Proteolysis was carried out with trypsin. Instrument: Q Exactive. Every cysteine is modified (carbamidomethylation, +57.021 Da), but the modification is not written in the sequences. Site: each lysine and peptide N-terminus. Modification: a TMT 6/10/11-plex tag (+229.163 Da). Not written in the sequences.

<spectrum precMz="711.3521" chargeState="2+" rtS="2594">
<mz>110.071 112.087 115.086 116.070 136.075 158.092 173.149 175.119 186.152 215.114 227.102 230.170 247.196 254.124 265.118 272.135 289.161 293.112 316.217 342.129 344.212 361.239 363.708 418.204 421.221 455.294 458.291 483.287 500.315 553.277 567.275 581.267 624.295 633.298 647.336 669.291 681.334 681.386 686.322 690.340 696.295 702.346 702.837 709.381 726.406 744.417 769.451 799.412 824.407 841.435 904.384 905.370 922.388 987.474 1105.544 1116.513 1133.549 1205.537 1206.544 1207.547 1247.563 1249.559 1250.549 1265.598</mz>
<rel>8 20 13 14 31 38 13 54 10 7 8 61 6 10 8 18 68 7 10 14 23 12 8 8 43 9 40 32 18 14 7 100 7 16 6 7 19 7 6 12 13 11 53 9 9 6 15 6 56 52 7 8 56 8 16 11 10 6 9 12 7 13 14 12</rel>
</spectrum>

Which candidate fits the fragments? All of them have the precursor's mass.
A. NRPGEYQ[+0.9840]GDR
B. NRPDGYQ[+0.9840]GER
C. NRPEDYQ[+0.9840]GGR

Candidate C: NRPEDYQ[+0.9840]GGR.

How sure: near certain
Fragment ions: y1 = 175.119, y3 = 289.161, y4 = 418.204, y5 = 581.267, y6 = 696.295, y8 = 922.388, b1 = 344.212, b2 = 500.315, b4 = 726.406, b5 = 841.435, b5(2+) = 421.221, b7 = 1133.549, b7(2+) = 567.275, b9(2+) = 624.295, y1-NH3 = 158.092, y2-NH3 = 215.114, y3-NH3 = 272.135, y8-H2O = 904.384, y8-NH3 = 905.370, b2-NH3 = 483.287, b4-NH3 = 709.381, b5-NH3 = 824.407, b6-NH3 = 987.474, b7-NH3 = 1116.513, a1 = 316.217, a7 = 1105.544, prec-H2O(2+) = 702.346, prec-NH3(2+) = 702.837, internal PE = 227.102, internal YQ[+0.9840]-CO = 265.118, internal YQ[+0.9840] = 293.112, internal PED = 342.129, immonium R-NH3 = 112.087, immonium Y = 136.075, intact tag = 230.170